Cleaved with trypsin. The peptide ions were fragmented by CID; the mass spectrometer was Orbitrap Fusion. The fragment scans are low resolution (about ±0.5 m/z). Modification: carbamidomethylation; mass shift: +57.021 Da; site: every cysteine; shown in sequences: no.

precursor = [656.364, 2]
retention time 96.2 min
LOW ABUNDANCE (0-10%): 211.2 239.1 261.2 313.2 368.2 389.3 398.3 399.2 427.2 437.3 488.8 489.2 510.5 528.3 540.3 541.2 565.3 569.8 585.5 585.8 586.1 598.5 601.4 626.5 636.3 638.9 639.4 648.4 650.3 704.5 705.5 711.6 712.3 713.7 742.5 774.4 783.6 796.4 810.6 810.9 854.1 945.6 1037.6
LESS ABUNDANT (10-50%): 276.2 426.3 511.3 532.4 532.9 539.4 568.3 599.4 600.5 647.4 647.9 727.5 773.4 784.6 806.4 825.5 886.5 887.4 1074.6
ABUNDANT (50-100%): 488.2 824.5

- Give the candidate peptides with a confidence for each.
  AALGLLDGLPDTR
Estimated probability: 99%
Other candidates: nothing close

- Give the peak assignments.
  276.2 [y2], 488.2 [y4], 601.4 [y5], 773.4 [y7], 886.5 [y8], 585.5 [y11 2+], 313.2 [b4], 426.3 [b5], 539.4 [b6], 824.5 [b9], 806.4 [b9-H2O], 398.3 [a5], 626.5 [a7], 647.4 [parent-H2O 2+], 427.2 [b5 isotope], 540.3 [b6 isotope], 774.4 [y7 isotope], 825.5 [b9 isotope], 887.4 [y8 isotope]

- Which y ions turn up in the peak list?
  y2, y4, y5, y7, y8 and y11.

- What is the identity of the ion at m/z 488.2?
  m/z 488.2 = y4; the last 4 residues (PDTR), charge 1+.

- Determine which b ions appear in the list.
  b4, b5, b6 and b9.